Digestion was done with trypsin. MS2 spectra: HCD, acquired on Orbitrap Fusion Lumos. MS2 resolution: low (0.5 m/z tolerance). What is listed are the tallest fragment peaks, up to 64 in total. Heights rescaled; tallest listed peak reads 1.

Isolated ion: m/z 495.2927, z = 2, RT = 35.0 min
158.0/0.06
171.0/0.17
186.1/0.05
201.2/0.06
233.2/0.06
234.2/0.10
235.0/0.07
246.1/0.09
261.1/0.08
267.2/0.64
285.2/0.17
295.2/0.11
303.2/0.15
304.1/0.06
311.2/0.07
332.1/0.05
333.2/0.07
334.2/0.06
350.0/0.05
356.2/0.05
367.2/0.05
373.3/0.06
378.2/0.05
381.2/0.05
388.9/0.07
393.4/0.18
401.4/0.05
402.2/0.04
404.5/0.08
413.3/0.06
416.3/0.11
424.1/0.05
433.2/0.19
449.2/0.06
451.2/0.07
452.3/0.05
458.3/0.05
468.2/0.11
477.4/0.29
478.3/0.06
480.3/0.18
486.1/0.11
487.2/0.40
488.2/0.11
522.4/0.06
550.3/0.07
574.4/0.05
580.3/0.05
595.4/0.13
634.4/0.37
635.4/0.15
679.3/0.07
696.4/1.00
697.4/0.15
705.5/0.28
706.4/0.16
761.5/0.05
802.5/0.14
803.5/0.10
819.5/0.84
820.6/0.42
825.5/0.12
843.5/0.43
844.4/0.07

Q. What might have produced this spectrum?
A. GINAFALGVK (0.99)

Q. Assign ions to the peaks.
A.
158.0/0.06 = unknown
171.0/0.17 = b2
186.1/0.05 = unknown
201.2/0.06 = unknown
233.2/0.06 = unknown
234.2/0.10 = unknown
235.0/0.07 = unknown
246.1/0.09 = y2
261.1/0.08 = unknown
267.2/0.64 = b3-H2O
285.2/0.17 = b3
295.2/0.11 = unknown
303.2/0.15 = y3
304.1/0.06 = unknown
311.2/0.07 = unknown
332.1/0.05 = unknown
333.2/0.07 = unknown
334.2/0.06 = unknown
350.0/0.05 = unknown
356.2/0.05 = b4
367.2/0.05 = unknown
373.3/0.06 = unknown
378.2/0.05 = unknown
381.2/0.05 = unknown
388.9/0.07 = unknown
393.4/0.18 = unknown
401.4/0.05 = unknown
402.2/0.04 = unknown
404.5/0.08 = unknown
413.3/0.06 = unknown
416.3/0.11 = y4
424.1/0.05 = unknown
433.2/0.19 = unknown
449.2/0.06 = unknown
451.2/0.07 = unknown
452.3/0.05 = unknown
458.3/0.05 = unknown
468.2/0.11 = unknown
477.4/0.29 = unknown
478.3/0.06 = unknown
480.3/0.18 = unknown
486.1/0.11 = unknown
487.2/0.40 = unknown
488.2/0.11 = unknown
522.4/0.06 = unknown
550.3/0.07 = unknown
574.4/0.05 = b6
580.3/0.05 = unknown
595.4/0.13 = unknown
634.4/0.37 = y6
635.4/0.15 = y6 isotope
679.3/0.07 = unknown
696.4/1.00 = unknown
697.4/0.15 = unknown
705.5/0.28 = y7
706.4/0.16 = y7 isotope
761.5/0.05 = unknown
802.5/0.14 = y8-NH3
803.5/0.10 = unknown
819.5/0.84 = y8
820.6/0.42 = y8 isotope
825.5/0.12 = b9-H2O
843.5/0.43 = b9
844.4/0.07 = b9 isotope